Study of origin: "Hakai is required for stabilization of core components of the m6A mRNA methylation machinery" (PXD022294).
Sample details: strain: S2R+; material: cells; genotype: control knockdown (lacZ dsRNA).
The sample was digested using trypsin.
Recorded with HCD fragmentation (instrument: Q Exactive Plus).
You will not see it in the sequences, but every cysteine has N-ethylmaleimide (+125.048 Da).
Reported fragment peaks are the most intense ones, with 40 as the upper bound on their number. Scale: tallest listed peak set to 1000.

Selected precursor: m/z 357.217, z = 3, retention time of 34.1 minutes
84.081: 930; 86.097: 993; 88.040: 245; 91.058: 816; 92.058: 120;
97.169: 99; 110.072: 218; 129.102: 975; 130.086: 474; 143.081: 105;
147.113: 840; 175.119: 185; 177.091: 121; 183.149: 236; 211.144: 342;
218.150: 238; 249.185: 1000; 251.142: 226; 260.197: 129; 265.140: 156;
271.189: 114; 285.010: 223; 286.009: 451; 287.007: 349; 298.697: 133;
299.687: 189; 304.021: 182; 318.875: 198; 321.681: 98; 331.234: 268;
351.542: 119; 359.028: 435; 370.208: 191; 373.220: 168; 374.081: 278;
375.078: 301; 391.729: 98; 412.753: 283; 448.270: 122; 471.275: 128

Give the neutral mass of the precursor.
1068.629 Da, found by subtracting 1.00728 from the m/z and multiplying the difference by 3.

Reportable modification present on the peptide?
No.

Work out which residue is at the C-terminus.
Lysine [K].

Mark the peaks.
147.11 = y1 +K, 218.15 = y2 +A, 331.23 = y3 +L, 271.19 = y5^2 +PL, 318.88 = y8^3 +KRE, 265.14 = b4^2, 370.21 = b6^2 +PL, 129.10 = y1-18, 130.09 = y1-17, 88.04 = a1, 351.54 = precursor-17^3, 84.08 = imm K-17, 86.10 = imm L/I

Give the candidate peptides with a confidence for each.
DKREPLLAK
Certainty: 0.99
Runners-up: none